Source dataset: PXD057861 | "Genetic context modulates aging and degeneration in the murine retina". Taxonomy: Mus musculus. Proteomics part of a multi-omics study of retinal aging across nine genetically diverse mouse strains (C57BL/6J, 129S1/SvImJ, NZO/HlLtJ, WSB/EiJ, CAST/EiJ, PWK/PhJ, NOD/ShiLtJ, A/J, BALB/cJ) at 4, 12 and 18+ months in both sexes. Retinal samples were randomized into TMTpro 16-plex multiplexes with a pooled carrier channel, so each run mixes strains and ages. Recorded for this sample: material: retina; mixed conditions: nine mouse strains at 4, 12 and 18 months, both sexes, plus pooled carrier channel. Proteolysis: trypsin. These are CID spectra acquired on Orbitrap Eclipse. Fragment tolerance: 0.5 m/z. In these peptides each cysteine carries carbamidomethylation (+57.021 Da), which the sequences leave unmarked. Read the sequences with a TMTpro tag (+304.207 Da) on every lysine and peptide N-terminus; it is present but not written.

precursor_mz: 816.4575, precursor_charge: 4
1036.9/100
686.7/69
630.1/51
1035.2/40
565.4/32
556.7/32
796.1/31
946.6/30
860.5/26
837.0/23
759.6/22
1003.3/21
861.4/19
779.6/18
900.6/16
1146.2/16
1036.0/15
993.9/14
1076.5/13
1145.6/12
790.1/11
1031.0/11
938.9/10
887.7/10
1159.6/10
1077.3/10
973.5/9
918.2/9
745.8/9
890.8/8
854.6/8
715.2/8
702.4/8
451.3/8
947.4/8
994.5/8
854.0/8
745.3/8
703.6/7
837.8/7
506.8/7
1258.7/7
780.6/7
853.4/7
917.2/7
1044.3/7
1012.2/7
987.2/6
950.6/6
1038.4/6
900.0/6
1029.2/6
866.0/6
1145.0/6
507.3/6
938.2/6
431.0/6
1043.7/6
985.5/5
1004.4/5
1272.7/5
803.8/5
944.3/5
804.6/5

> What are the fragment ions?
- y5^2, 431.0
- y1, 451.3
- b5^2, 556.7
- y2, 565.4
- b6^2 or y9^2, 630.1
- b7^2, 686.7
- y3, 702.4
- y12^2, 745.8
- y4, 759.6
- b8^2, 779.6
- y13^2, 796.1
- b9^2 or y21-18^3, 837.0
- y14^2, 853.4
- y5, 860.5
- b10^2, 887.7
- y15^2, 946.6
- y6, 973.5
- y16^2 or b13^2, 1003.3
- y17^2, 1076.5
- b16^2, 1145.6
- y8, 1159.6

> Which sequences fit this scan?
KFGAVFLWDTGSSVGEITGHNK - 0.99

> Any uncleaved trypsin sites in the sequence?
1 skipped, after K1.